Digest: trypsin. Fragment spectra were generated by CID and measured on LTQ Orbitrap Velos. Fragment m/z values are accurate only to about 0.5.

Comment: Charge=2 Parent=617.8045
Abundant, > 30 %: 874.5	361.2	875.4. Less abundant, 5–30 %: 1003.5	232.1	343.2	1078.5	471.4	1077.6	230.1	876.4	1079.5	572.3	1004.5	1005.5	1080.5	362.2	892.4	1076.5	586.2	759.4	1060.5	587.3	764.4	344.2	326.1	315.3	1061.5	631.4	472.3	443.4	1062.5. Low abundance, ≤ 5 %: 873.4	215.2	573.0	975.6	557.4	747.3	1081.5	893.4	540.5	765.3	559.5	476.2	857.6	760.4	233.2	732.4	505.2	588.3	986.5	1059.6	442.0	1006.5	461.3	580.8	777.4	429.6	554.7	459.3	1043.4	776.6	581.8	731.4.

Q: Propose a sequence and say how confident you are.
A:
  (tmt)-LQC(cam)QDEGR: 99%

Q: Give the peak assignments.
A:
232.1: y2
315.3: a1
343.2: b1 or y3-18
361.2: y3
362.2: y3+i
443.4: a2
459.3: y4-17
471.4: b2
472.3: b2+i
476.2: y4
586.2: y5-18
631.4: b3
731.4: a4
747.3: y6-17
759.4: b4
760.4: b4+i
764.4: y6
765.3: y6+i
874.5: b5
875.4: b5+i
892.4: y7
893.4: y7+i
986.5: b6-17
1003.5: b6
1004.5: b6+i
1043.4: b7-17
1060.5: b7
1061.5: b7+i

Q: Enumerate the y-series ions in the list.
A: y2, y3, y4, y6 and y7.

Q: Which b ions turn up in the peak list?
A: b2, b3, b4, b5, b6 and b7.

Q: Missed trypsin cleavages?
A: None were missed.

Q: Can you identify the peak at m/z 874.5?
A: The identity of the m/z 874.5 peak is b5: the first 5 residues (LQCQD), charge 1+.